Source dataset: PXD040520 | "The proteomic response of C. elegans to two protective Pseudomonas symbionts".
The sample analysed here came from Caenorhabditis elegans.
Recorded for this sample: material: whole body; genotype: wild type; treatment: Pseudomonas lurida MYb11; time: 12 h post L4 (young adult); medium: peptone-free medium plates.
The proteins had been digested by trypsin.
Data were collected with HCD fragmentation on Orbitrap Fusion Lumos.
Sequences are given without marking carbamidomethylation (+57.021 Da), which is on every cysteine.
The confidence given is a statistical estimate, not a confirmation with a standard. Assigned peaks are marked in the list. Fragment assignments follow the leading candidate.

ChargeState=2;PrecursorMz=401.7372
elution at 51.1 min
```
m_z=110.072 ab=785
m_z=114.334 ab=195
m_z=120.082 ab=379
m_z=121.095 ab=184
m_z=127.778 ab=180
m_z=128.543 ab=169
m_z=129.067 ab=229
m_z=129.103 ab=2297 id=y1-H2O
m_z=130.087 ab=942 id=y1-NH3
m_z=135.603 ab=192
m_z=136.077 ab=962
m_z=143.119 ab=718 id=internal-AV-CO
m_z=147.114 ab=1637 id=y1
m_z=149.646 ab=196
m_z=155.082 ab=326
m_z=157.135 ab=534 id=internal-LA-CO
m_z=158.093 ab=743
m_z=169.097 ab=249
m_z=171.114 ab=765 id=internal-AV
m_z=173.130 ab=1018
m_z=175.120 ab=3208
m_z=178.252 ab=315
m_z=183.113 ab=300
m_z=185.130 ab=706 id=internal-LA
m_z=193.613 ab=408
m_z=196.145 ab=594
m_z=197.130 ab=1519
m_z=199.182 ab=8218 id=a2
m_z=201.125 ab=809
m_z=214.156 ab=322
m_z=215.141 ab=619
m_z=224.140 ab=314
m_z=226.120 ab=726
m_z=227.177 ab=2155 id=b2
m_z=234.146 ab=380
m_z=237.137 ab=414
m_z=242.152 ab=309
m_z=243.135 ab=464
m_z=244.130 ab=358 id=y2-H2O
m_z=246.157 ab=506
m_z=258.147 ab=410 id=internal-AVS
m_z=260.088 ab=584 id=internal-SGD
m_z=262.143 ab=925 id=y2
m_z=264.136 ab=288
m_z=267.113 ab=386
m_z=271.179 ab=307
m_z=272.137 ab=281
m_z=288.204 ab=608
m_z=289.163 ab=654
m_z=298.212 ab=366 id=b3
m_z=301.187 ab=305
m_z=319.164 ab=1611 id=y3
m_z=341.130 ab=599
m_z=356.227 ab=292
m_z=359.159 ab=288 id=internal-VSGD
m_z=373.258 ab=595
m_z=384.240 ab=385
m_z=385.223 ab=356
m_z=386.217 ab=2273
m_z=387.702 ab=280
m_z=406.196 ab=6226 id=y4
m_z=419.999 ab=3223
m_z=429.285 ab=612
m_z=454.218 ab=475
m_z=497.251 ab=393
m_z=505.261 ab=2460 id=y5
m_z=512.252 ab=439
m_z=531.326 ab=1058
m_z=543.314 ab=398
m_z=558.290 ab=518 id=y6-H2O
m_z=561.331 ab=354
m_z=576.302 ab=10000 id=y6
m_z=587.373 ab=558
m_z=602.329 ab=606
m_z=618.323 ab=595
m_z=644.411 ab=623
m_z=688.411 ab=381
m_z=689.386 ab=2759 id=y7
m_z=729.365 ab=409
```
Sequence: LLAVSGDK
Probability: 0.99
Modified residues: none
Mass error: +0.3 ppm
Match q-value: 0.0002
Species: Caenorhabditis elegans
Neutral mass: 801.460 Da
Residues the ladder does not order: none